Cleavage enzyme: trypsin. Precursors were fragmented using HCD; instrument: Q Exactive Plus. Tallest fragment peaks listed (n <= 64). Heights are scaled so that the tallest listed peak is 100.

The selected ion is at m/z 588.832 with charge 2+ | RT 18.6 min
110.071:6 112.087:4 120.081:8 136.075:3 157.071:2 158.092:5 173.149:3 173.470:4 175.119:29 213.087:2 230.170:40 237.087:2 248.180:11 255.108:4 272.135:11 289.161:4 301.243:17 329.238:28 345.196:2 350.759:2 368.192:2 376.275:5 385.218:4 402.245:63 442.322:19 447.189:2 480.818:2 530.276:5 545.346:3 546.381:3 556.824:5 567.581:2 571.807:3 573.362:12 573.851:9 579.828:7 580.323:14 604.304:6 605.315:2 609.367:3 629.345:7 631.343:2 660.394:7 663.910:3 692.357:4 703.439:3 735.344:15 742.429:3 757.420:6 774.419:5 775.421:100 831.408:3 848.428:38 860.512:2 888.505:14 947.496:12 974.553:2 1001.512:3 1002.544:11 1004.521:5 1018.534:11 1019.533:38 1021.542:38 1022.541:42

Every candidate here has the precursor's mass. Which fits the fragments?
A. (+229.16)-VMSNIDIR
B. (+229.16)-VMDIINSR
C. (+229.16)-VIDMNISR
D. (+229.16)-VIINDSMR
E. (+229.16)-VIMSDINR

E = (+229.16)-VIMSDINR. Looking at matched b and y ions, we get 4 for A, 4 for B, 6 for C, 6 for D and 13 for E.

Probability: 99%
Fragment ions:
y1 175.119
y2 289.161
y3 402.245
y5 604.304
y6 735.344
y7 848.428
b1 329.238
b2 442.322
b3 573.362
b4 660.394
b5 775.421
b6 888.505
b7 1002.544
y1-NH3 158.092
y2-NH3 272.135
y3-NH3 385.218
y7-NH3 831.408
a1 301.243
a6 860.512
a7 974.553
precursor-H2O^2 579.828
precursor-NH3^2 580.323
int(IMSD) 447.189
immonium R-NH3 112.087
intact tag 230.170